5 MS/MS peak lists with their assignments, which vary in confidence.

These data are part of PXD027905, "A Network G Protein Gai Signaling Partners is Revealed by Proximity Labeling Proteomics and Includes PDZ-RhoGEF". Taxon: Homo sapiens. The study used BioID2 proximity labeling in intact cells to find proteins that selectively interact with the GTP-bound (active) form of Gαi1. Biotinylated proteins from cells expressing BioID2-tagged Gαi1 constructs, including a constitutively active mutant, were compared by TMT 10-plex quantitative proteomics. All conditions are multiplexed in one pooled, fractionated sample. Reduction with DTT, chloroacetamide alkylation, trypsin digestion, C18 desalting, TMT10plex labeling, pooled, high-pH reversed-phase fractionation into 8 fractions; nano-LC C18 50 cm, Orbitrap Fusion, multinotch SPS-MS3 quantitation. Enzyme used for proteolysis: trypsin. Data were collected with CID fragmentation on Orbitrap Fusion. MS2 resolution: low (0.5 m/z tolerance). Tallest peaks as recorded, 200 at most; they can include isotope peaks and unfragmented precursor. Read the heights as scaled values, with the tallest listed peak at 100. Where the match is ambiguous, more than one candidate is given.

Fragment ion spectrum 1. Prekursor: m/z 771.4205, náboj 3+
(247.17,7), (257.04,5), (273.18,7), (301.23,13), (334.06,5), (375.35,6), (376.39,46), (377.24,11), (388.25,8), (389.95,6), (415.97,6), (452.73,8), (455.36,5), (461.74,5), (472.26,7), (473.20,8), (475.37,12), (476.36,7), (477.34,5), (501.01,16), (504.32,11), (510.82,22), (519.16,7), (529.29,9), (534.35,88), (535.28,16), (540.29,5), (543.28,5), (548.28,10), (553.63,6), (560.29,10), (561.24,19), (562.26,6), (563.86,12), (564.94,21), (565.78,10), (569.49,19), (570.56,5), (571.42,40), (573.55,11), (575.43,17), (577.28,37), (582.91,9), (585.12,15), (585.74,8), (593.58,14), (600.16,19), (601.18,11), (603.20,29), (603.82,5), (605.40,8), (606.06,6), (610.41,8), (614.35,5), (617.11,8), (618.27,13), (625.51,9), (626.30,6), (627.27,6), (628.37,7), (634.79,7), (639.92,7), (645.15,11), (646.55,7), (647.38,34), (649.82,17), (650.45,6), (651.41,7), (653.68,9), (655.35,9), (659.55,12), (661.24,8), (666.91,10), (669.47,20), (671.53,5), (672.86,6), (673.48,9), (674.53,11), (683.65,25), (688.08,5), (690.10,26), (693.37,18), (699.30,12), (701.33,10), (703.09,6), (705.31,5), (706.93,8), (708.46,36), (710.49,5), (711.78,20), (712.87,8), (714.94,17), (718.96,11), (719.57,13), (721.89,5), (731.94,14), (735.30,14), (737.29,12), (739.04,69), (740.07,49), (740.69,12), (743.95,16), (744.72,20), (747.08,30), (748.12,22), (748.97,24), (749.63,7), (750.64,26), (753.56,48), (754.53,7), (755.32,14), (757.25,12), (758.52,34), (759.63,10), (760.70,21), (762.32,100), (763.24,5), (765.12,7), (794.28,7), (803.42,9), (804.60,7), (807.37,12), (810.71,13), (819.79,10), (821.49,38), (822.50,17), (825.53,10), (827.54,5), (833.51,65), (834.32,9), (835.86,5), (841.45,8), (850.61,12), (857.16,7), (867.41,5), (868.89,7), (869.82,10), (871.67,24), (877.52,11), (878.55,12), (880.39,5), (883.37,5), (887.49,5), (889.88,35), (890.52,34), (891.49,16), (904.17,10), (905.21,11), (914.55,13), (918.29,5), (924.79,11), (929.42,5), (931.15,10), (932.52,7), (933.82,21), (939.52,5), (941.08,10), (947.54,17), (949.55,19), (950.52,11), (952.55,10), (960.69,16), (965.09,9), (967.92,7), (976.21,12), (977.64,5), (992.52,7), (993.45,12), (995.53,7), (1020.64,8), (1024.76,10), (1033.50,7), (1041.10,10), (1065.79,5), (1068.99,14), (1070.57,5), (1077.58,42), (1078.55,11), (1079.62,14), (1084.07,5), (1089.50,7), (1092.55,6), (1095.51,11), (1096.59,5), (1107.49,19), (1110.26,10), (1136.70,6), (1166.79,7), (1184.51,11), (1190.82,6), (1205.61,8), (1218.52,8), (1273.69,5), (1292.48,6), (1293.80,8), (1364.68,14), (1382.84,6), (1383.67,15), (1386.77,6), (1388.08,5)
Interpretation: [TMT6plex]-EIVHIQAGQC[Carbamidomethyl]GN[Deamidated]QIGTK[TMT6plex]
Confidence: more likely than not
Could also be: [TMT6plex]-EIVHIQAGQC[Carbamidomethyl]GNQ[Deamidated]IGTK[TMT6plex] (less likely)
The fragments leave the site open.
Interpreted peaks, assuming the first:
m/z 376.39: y1+
m/z 377.24: y1+ 13C
m/z 472.26: b2+
m/z 475.37: b6++
m/z 510.82: b7++
m/z 534.35: y3+
m/z 535.28: y3+ 13C
m/z 571.42: b3+
m/z 618.27: y9++
m/z 647.38: y4+
m/z 683.65: b10++
m/z 708.46: b4+
m/z 711.78: b11++
m/z 821.49: b5+
m/z 822.50: b5+ 13C
m/z 833.51: b13++
m/z 871.67: y14++
m/z 889.88: b14++
m/z 890.52: y6+
m/z 891.49: y6+ 13C
m/z 932.52: b6-NH3+
m/z 947.54: y7+
m/z 949.55: b6+
m/z 950.52: b6+ 13C
m/z 977.64: y16++
m/z 1020.64: b7+
m/z 1077.58: b8+
m/z 1078.55: b8+ 13C
m/z 1107.49: y8+
m/z 1205.61: b9+

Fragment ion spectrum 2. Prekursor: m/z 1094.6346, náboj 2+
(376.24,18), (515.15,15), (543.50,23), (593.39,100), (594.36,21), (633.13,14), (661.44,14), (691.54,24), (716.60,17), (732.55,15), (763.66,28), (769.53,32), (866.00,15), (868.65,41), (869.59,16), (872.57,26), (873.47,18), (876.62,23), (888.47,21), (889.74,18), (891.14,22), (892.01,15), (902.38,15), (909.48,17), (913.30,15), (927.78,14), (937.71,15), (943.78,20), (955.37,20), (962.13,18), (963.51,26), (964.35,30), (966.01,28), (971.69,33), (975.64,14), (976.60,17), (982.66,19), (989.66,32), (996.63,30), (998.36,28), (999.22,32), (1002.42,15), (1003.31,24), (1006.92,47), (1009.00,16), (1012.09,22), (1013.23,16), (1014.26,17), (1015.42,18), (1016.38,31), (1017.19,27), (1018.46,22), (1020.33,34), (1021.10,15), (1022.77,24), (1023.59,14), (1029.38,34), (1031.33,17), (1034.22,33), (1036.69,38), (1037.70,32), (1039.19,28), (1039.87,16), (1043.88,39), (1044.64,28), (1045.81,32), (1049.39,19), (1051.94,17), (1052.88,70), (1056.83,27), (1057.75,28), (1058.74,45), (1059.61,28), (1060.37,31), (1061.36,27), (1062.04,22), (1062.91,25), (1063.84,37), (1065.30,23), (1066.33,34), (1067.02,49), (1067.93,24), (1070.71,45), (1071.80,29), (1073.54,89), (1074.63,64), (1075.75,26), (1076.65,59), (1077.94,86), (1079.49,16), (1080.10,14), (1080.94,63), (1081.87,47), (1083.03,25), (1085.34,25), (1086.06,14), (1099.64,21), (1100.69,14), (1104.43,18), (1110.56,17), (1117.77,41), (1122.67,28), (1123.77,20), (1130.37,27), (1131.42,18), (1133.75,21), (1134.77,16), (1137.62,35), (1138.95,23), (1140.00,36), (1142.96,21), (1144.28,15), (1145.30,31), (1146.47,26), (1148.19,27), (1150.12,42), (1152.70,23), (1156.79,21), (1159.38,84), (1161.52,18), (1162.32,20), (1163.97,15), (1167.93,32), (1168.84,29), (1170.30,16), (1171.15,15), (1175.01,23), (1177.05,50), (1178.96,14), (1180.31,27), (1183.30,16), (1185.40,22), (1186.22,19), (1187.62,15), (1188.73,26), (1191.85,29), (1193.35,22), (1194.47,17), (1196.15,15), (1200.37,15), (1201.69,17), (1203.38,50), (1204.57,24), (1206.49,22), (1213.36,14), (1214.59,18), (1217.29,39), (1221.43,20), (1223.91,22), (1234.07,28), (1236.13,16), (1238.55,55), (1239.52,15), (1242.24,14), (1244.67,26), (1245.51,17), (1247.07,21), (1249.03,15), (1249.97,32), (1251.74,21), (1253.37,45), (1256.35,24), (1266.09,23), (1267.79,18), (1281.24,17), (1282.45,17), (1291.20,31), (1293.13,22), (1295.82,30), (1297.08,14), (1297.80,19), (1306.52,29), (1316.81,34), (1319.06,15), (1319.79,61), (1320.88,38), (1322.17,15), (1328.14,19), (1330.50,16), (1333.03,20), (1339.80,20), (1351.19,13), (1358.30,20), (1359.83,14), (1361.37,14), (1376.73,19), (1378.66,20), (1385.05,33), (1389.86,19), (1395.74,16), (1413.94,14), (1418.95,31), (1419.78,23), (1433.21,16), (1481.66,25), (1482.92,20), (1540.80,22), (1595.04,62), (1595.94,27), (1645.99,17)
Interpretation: [TMT6plex]-LAELLVSVLEQGLPPSHR at M+1
Confidence: less likely
Interpreted peaks:
m/z 543.50: b3+
m/z 593.39: y5+
m/z 594.36: y5+ 13C
m/z 763.66: y7+
m/z 769.53: b5+
m/z 868.65: b6+
m/z 869.59: b6+ 13C
m/z 937.71: b7-H2O+
m/z 1020.33: y9+
m/z 1036.69: b8-H2O+
m/z 1085.34: precursor-H2O++
m/z 1133.75: y10+
m/z 1134.77: y10+ 13C
m/z 1167.93: b9+
m/z 1168.84: b9+ 13C
m/z 1319.79: y12+
m/z 1320.88: y12+ 13C
m/z 1418.95: y13+
m/z 1419.78: y13+ 13C
m/z 1595.04: b13+
m/z 1595.94: b13+ 13C

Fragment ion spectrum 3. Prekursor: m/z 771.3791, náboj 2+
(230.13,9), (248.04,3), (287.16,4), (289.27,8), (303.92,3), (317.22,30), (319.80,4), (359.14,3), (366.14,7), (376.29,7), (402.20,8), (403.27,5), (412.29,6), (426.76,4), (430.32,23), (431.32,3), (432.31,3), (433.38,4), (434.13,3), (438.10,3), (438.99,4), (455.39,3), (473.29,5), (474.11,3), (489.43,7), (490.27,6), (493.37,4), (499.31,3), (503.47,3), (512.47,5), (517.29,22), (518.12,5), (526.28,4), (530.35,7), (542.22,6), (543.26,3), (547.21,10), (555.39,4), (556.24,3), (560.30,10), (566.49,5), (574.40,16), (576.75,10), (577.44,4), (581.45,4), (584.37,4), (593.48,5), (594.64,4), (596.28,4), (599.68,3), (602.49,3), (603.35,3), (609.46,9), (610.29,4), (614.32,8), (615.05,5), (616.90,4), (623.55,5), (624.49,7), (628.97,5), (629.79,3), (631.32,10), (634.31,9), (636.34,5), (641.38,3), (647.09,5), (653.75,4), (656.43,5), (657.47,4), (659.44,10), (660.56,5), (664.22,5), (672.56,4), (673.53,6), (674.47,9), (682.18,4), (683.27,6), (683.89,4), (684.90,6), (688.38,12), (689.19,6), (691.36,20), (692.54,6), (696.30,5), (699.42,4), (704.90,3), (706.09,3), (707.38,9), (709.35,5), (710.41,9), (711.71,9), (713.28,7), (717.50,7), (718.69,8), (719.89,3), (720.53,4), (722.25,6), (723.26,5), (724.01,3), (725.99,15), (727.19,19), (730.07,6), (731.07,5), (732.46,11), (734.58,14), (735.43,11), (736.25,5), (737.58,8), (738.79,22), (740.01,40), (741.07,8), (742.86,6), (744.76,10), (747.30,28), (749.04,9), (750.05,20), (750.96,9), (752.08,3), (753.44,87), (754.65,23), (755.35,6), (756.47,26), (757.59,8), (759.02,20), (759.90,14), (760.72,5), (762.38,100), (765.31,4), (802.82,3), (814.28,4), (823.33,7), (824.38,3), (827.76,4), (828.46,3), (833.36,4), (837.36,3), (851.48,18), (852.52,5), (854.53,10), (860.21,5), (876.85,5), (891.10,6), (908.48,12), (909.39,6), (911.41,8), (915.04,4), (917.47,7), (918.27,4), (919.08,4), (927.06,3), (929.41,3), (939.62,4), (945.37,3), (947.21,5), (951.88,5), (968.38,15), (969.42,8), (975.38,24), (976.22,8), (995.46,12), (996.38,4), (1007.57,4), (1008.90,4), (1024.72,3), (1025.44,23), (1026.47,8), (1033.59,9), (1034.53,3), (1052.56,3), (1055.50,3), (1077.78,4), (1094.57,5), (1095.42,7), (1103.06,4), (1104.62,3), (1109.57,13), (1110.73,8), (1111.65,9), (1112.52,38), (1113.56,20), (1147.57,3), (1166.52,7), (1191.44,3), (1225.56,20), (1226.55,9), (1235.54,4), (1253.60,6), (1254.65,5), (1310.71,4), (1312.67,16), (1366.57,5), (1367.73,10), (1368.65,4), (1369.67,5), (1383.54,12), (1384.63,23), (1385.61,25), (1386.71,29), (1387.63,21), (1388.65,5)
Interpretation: [TMT6plex]-SISGGGYGSGGGSGGR
Confidence: almost certain
Cleavages seen: 15 of 15 | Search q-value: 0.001 | Specificity: one end was not made by the enzyme
Interpreted peaks:
m/z 289.27: a1+ or y3+
m/z 317.22: b1+
m/z 376.29: y4+
m/z 412.29: b2-H2O+
m/z 430.32: b2+
m/z 431.32: b2+ 13C
m/z 489.43: a3+
m/z 490.27: y6+
m/z 499.31: b3-H2O+
m/z 517.29: b3+
m/z 518.12: b3+ 13C
m/z 547.21: y7+
m/z 574.40: b4+
m/z 603.35: a5+
m/z 631.32: b5+
m/z 634.31: y8+
m/z 688.38: b6+
m/z 689.19: b6+ 13C
m/z 691.36: y9+
m/z 692.54: y9+ 13C
m/z 762.38: precursor-H2O++
m/z 837.36: y10-NH3+
m/z 851.48: b7+
m/z 852.52: b7+ 13C
m/z 854.53: y10+
m/z 908.48: b8+
m/z 909.39: b8+ 13C
m/z 911.41: y11+
m/z 968.38: y12+
m/z 969.42: y12+ 13C
m/z 995.46: b9+
m/z 996.38: b9+ 13C
m/z 1025.44: y13+
m/z 1026.47: y13+ 13C
m/z 1052.56: b10+
m/z 1095.42: y14-NH3+
m/z 1109.57: b11+
m/z 1110.73: b11+ 13C
m/z 1112.52: y14+
m/z 1113.56: y14+ 13C
m/z 1166.52: b12+
m/z 1225.56: y15+
m/z 1226.55: y15+ 13C
m/z 1253.60: b13+
m/z 1254.65: b13+ 13C
m/z 1310.71: b14+
m/z 1367.73: b15+
m/z 1368.65: b15+ 13C

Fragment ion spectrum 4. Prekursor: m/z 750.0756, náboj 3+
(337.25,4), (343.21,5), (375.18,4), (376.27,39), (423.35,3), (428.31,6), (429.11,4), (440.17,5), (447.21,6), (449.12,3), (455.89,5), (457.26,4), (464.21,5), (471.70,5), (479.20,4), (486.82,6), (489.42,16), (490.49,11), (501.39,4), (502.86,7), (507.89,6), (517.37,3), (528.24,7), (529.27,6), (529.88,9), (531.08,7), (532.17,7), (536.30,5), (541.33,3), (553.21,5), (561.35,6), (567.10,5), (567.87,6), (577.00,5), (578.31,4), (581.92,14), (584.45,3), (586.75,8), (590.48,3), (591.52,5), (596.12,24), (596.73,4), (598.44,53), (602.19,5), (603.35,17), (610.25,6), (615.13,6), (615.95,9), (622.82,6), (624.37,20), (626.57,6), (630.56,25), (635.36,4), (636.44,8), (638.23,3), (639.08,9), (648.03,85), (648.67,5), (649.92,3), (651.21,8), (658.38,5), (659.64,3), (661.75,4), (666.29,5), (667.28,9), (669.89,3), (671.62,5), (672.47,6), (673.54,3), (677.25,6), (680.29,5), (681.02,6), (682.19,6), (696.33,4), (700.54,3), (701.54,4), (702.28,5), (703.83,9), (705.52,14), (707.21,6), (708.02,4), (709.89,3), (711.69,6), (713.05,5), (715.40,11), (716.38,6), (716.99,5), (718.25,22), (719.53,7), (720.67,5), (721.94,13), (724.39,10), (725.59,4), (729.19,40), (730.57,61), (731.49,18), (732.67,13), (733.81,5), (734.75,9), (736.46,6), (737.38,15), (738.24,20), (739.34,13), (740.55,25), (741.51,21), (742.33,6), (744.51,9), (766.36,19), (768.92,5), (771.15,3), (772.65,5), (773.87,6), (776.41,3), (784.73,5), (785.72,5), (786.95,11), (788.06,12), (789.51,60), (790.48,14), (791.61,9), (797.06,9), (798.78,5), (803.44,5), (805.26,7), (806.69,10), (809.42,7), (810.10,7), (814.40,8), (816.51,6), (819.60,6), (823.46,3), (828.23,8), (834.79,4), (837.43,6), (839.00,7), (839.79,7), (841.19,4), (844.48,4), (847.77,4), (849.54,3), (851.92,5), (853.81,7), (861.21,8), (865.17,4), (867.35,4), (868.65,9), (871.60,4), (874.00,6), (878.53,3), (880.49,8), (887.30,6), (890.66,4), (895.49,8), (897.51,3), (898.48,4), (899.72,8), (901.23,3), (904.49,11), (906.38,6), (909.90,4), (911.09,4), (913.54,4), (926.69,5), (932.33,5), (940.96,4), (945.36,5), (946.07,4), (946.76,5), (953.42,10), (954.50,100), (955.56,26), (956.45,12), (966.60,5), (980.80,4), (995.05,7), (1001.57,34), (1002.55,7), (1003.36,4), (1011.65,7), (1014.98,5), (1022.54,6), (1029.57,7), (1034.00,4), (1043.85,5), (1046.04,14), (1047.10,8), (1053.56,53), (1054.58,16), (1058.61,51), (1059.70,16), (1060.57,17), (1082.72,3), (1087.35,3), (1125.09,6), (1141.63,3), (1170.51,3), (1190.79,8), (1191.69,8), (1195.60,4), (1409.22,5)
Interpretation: [TMT6plex]-LNAPDVDVHGPDWNLK[TMT6plex]
Confidence: almost certain
Cleavages seen: 13 of 15 | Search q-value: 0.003 | Specificity: one end was not made by the enzyme
Interpreted peaks:
m/z 343.21: b1+
m/z 376.27: y1+
m/z 457.26: b2+
m/z 489.42: y2+
m/z 529.88: y7++
m/z 596.12: b9++
m/z 598.44: y8++
m/z 603.35: y3+
m/z 624.37: b10++
m/z 648.03: y9++
m/z 705.52: y10++
m/z 730.57: b12++
m/z 740.55: b5+
m/z 789.51: y4+
m/z 790.48: y4+ 13C
m/z 814.40: b13-H2O++
m/z 880.49: b14++
m/z 904.49: y5+
m/z 953.42: y15++
m/z 954.50: b7+
m/z 955.56: b7+ 13C
m/z 1001.57: y6+
m/z 1002.55: y6+ 13C
m/z 1053.56: b8+
m/z 1054.58: b8+ 13C
m/z 1058.61: y7+
m/z 1059.70: y7+ 13C
m/z 1195.60: y8+

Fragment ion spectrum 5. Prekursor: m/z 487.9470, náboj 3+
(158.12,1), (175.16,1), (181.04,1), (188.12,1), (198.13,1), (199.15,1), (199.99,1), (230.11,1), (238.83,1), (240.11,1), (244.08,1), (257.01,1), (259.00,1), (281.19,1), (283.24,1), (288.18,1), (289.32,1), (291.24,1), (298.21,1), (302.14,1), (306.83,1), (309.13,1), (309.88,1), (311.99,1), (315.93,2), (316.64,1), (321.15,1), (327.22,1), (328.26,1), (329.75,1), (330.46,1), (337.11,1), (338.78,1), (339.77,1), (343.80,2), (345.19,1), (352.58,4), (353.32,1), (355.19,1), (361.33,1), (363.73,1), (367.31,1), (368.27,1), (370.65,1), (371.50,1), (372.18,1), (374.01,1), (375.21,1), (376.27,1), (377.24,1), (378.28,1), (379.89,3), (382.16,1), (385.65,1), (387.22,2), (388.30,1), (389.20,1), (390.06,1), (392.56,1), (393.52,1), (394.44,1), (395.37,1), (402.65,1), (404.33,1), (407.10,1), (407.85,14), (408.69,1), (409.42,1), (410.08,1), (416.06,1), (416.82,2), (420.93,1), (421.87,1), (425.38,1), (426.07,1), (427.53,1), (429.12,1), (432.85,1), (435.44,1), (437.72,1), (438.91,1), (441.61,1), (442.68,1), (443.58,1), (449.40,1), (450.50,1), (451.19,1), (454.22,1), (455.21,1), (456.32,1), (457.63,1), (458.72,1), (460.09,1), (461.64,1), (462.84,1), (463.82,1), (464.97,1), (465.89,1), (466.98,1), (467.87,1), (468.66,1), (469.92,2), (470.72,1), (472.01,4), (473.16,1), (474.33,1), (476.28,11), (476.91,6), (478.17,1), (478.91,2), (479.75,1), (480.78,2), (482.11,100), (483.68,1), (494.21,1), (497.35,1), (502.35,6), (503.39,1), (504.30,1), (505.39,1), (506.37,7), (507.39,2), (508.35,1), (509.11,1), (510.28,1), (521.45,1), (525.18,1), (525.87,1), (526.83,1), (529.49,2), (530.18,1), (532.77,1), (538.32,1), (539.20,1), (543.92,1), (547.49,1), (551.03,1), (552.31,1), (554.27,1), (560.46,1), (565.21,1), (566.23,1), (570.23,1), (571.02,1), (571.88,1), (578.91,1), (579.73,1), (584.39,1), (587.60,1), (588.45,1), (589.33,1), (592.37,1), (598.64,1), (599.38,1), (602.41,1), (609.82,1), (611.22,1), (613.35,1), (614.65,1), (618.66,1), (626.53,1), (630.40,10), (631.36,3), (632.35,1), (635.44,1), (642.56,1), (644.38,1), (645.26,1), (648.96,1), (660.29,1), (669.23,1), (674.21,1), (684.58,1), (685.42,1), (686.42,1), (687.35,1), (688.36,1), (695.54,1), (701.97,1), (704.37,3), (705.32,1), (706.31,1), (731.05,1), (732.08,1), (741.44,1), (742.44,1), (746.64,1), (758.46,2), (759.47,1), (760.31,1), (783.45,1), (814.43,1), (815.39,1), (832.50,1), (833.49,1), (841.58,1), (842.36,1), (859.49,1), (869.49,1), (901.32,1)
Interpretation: [TMT6plex]-YIPTQQDVLR
Confidence: highly likely
Could also be: [TMT6plex]-YLPTQQDVLR (less likely)
I/L variants: identical fragment masses.
Cleavages seen: 5 of 9
Interpreted peaks, assuming the first:
m/z 379.89: y6++
m/z 387.22: y3+
m/z 388.30: y3+ 13C
m/z 407.85: b5-H2O++
m/z 469.92: y8-H2O++
m/z 472.01: b6-H2O++
m/z 482.11: precursor-H2O+++
m/z 502.35: y4+
m/z 503.39: y4+ 13C
m/z 506.37: b2+
m/z 507.39: b2+ 13C
m/z 630.40: y5+
m/z 631.36: y5+ 13C
m/z 704.37: b4+
m/z 705.32: b4+ 13C